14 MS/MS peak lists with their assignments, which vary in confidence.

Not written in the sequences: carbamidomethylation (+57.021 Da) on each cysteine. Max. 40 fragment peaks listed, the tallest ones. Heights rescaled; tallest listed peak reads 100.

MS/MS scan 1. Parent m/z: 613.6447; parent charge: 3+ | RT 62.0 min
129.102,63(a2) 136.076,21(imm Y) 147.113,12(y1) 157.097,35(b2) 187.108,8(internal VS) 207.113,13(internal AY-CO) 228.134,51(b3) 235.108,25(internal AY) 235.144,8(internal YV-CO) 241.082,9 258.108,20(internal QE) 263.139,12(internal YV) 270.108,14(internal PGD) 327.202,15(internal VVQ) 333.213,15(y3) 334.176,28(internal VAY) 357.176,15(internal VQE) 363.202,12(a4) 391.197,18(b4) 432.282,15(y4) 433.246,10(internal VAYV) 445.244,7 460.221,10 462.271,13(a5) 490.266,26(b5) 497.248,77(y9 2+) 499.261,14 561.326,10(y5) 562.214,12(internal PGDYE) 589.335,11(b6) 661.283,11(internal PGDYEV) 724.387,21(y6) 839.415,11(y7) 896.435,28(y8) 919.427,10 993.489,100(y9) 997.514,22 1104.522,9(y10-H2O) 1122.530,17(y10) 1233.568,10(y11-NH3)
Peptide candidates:
- GVAYVVQEPGDYEVSVK | 99%
Intensity explained: 91%; Organism: Homo sapiens

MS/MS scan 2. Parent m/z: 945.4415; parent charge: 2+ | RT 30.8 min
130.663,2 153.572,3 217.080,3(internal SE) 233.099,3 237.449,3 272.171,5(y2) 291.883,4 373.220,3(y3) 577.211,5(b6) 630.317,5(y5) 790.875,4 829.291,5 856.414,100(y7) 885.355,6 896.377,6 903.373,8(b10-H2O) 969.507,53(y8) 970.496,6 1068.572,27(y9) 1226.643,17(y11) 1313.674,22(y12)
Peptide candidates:
- ASSDSESGTVLPEQETPR | 90%
Intensity explained: 86%; Organism: Homo sapiens

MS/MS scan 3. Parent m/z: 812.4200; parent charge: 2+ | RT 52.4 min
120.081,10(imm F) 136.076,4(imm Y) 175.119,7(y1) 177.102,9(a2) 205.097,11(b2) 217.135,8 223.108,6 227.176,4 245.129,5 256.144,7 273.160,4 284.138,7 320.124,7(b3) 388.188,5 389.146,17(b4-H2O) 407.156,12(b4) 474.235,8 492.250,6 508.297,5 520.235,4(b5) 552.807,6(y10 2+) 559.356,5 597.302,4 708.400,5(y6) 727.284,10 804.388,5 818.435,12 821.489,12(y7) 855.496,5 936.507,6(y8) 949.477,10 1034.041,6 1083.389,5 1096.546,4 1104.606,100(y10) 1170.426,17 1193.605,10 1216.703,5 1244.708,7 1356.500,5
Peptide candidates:
- GFDSIPADLGVIYTR | 90%
Intensity explained: 55%; Organism: Homo sapiens

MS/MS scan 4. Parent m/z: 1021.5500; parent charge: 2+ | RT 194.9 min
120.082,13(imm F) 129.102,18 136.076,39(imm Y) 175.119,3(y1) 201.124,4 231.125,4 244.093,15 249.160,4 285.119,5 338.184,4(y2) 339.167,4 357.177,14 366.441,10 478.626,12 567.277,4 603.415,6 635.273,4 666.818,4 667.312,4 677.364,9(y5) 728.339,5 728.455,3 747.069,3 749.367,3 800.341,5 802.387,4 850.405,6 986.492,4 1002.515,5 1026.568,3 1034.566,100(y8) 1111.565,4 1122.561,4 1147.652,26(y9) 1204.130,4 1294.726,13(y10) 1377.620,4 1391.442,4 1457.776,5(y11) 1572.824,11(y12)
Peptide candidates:
- KN[+0.9840]LIDYFIPFLPLEYR | 80%
- KNLIDYFIPFLPLEYR at M+1 | 10%
Deamidation and a 13C precursor both add about 1 Da.
Organism: Homo sapiens

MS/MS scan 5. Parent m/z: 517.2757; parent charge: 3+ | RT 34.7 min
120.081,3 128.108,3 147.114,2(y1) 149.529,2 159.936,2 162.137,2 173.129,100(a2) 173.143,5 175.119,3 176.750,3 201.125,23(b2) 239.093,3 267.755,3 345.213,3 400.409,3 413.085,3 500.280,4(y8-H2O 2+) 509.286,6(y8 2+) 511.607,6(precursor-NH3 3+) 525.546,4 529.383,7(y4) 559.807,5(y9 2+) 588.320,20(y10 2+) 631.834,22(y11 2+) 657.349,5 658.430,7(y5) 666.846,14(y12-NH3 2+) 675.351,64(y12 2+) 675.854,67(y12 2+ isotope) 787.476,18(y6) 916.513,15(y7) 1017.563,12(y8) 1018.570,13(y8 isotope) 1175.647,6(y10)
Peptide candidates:
- SLSSGTTEEELLRK | 99%
Intensity explained: 89%; Organism: Homo sapiens

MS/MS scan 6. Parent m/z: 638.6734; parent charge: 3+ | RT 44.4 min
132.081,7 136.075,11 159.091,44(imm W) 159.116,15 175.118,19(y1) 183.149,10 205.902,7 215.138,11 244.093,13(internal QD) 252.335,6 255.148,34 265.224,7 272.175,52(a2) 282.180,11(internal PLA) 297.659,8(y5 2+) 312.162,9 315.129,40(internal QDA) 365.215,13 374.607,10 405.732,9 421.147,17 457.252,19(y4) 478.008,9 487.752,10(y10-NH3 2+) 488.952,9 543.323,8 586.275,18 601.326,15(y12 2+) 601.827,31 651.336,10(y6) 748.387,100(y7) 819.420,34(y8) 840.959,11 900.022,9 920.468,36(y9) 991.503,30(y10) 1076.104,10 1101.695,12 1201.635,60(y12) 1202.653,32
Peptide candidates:
- WLQDAVPLATAPGHGPQR | 99%
Intensity explained: 61%; Organism: Homo sapiens

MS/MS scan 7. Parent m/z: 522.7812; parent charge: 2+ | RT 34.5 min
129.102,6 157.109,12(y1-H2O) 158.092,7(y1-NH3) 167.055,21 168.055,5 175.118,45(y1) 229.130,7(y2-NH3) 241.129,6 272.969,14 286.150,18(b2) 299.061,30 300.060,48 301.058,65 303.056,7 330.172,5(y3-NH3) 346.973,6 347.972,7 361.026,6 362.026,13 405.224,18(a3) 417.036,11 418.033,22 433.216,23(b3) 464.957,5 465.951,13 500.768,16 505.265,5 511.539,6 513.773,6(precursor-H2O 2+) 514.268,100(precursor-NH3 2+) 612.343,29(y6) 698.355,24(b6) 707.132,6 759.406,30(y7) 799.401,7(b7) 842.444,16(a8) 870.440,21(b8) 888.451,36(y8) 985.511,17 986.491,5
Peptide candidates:
- REFPPATAR | 99%
Intensity explained: 54%; Organism: Homo sapiens

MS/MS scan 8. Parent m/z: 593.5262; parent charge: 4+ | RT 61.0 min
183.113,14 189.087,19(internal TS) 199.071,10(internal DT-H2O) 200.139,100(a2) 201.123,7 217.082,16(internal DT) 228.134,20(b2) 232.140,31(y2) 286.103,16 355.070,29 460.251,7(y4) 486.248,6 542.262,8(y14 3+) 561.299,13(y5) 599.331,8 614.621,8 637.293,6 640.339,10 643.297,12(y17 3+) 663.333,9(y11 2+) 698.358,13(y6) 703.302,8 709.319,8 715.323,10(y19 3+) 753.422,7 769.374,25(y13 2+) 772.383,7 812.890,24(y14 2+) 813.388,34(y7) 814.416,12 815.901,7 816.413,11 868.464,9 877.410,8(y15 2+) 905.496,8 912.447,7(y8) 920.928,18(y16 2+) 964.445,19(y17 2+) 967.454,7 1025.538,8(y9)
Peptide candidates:
- NIDTSSESPDHYLVDHTLDGR | 99%
Intensity explained: 69%; Organism: Homo sapiens

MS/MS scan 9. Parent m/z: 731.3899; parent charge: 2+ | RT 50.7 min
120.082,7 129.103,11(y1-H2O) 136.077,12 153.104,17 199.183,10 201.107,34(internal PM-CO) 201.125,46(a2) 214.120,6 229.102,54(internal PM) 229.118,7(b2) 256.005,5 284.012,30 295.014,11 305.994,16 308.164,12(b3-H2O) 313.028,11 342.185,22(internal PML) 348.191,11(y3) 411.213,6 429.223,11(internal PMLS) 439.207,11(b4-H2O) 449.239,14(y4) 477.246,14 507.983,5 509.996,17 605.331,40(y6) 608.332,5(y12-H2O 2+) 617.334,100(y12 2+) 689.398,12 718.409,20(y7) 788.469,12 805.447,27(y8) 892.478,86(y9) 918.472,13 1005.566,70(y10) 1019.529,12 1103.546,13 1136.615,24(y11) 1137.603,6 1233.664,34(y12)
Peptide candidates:
- EVPMLSSLGVTNSK | 99%
Intensity explained: 73%; Organism: Homo sapiens

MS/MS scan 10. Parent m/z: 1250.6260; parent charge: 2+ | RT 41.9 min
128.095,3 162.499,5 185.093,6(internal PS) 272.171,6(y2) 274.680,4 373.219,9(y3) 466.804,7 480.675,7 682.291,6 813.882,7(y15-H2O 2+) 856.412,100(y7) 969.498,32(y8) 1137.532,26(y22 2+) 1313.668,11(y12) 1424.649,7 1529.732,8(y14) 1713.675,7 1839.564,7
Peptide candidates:
- LLPSLSASSDSESGTVLPEQETPR | 90%
Intensity explained: 79%; Organism: Homo sapiens

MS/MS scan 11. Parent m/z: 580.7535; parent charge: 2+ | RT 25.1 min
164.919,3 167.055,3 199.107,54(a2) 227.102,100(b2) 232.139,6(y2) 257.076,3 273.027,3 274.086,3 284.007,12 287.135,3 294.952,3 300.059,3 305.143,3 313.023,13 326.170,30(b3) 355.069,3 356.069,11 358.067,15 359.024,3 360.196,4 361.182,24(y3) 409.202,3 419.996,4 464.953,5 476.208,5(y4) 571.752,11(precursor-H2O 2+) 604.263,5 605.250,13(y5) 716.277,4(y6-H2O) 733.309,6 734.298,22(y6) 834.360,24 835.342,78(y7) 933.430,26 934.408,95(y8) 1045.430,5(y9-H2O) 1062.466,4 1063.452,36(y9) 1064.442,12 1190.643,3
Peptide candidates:
- PEVTEEDQ[+0.9840]GR | 99%
Intensity explained: 73%; Organism: Homo sapiens

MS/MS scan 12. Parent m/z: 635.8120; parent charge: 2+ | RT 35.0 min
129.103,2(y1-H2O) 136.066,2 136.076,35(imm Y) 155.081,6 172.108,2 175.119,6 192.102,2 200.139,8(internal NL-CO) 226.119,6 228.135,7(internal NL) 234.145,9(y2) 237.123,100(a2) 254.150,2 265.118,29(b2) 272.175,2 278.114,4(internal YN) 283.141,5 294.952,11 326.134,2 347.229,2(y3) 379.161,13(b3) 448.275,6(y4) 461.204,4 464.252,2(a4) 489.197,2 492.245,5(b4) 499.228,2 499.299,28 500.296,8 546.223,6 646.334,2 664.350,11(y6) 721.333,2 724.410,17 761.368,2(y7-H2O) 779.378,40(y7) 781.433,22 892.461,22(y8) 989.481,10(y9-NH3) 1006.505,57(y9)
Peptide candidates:
- TYNLDTDTISK | 99%
Intensity explained: 72%; Organism: Homo sapiens

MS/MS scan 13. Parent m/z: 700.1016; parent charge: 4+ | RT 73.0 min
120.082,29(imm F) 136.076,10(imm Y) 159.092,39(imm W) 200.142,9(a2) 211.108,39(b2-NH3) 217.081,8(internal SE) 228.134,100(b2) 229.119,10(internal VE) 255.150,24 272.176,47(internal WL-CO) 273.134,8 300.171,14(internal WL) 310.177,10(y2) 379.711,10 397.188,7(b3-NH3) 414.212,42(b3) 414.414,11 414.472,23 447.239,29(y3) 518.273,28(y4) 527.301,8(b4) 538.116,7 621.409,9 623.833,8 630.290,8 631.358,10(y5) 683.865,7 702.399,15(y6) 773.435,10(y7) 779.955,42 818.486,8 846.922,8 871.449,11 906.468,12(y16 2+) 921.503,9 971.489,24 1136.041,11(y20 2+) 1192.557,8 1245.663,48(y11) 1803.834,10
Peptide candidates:
- VQWLNSEEAMNLHPVEFAALAHYK | 90%
Intensity explained: 69%; Organism: Homo sapiens

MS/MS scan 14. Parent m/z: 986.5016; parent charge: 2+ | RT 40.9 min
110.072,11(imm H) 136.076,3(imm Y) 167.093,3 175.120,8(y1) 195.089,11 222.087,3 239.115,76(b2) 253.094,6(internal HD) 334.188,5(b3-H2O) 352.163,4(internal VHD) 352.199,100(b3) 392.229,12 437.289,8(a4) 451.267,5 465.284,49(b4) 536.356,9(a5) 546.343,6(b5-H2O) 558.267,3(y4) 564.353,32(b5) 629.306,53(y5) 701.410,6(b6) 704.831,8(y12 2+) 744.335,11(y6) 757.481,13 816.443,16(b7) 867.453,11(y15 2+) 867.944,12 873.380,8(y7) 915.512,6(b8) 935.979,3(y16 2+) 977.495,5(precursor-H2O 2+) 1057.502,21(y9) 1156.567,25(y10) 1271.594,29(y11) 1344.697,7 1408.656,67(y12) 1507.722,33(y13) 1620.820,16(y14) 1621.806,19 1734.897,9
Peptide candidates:
- THLLVHDVALEDAGYYR | 99%
Intensity explained: 87%; Organism: Homo sapiens

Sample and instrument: Sample organism: Homo sapiens. Fragmented using HCD.